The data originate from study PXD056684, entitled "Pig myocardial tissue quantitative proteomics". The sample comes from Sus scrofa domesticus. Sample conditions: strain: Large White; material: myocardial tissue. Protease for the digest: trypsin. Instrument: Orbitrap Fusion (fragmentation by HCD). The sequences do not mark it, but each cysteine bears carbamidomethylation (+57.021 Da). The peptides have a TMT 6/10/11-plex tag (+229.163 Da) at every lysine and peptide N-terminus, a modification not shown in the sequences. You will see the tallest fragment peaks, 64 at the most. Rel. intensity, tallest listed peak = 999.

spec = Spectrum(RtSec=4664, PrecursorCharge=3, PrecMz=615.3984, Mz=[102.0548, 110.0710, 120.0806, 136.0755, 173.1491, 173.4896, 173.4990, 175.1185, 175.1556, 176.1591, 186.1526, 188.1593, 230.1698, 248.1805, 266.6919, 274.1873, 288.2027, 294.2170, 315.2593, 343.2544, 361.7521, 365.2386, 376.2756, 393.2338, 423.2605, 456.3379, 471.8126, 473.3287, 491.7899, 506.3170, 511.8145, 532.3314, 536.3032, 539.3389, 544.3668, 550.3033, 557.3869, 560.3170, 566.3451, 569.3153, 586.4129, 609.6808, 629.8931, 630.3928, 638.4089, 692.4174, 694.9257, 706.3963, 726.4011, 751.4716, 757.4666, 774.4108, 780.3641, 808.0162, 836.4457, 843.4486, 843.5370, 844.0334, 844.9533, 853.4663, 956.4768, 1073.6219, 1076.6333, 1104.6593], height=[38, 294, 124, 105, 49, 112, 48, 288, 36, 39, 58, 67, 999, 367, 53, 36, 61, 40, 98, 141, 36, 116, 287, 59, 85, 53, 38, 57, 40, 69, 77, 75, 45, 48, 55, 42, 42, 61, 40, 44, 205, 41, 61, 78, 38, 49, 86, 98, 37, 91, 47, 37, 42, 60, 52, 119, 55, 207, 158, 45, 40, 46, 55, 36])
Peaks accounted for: y1 (376.28); y3 (586.41); y6++ (544.37); y9++ (694.93); y10++ (751.47); b1 (343.25); b2 (456.34); b3 (557.39); b5 (757.47); b8++ (629.89); a1 (315.26); imm E (102.05); cleaved tag (230.17); b8++ M+1 (630.39)
Best candidate: IITAESGKPLK (99%)
Calculated monoisotopic mass: 1843.1751 Da
Intensity explained: 37%
Bonds covered: 6 of 10
Observed mass: 1843.173 Da